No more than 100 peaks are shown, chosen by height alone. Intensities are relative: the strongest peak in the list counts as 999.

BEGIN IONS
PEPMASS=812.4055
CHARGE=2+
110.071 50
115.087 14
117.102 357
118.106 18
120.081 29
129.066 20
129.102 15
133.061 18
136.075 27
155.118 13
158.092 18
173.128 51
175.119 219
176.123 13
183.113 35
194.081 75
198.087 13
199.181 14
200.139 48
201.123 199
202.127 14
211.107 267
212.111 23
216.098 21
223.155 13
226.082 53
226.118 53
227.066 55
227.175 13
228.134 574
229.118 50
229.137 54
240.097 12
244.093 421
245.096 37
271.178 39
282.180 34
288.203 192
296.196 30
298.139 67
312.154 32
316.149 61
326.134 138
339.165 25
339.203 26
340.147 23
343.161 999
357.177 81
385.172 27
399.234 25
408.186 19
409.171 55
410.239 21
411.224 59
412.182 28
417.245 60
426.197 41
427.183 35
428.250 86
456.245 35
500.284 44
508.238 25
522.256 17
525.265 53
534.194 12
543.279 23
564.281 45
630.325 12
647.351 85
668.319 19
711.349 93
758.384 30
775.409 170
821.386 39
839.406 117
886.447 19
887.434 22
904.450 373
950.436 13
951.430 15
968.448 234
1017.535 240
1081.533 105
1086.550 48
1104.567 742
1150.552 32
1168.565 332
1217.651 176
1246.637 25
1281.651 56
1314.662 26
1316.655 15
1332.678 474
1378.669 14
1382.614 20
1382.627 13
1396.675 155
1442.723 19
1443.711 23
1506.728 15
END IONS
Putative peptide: VQDISIEQFM[Oxidation]EIR 99%
Theoretical neutral mass: 1622.7974 Da | Explained intensity: 82% | Cleavages seen: 11 of 12 | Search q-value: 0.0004 | Order not shown by the fragments: V1-Q2
Peak annotations: {"120.08": "imm(F)", "158.09": "y1-NH3", "173.13": "int(IS-CO)", "175.12": "y1", "176.12": "y1 isotope", "183.11": "int(IS-H2O)", "200.14": "a2", "201.12": "int(IS)", "202.13": "int(IS) isotope", "211.11": "b2-NH3", "212.11": "b2-NH3 isotope", "216.10": "int(QD-CO)", "228.13": "b2", "229.12": "int(DI)", "229.14": "b2 isotope", "244.09": "int(QD)", "245.10": "int(QD) isotope", "271.18": "y2-NH3", "288.20": "y2", "298.14": "int(DIS-H2O)", "316.15": "int(DIS)", "326.13": "b3-NH3", "343.16": "b3", "357.18": "int(QDI)", "399.23": "y3-H2O", "417.25": "y3", "428.25": "a4", "456.25": "b4", "500.28": "y4-CH4SO", "525.27": "b5-H2O", "543.28": "b5", "564.28": "y4", "647.35": "y5-CH4SO", "711.35": "y5", "775.41": "y6-CH4SO", "839.41": "y6", "904.45": "y7-CH4SO", "950.44": "y7-H2O", "951.43": "y7-NH3", "968.45": "y7", "1017.54": "y8-CH4SO", "1081.53": "y8", "1104.57": "y9-CH4SO", "1150.55": "y9-H2O", "1168.57": "y9", "1217.65": "y10-CH4SO", "1281.65": "y10", "1332.68": "y11-CH4SO", "1378.67": "y11-H2O", "1396.68": "y11", "1506.73": "y12-H2O"}

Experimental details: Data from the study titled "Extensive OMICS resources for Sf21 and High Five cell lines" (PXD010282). The study covers Spodoptera frugiperda and Trichoplusia ni. Conditions of this sample: strain: Sf21; material: cells; extract: tryptic peptides, high pH reversed-phase prefractionated; method: MaxQuant Andromeda peak list, HCD FTMS. The enzyme used for digestion was trypsin. Multiply charged fragments may be listed at their singly charged m/z, since the data were charge-deconvoluted.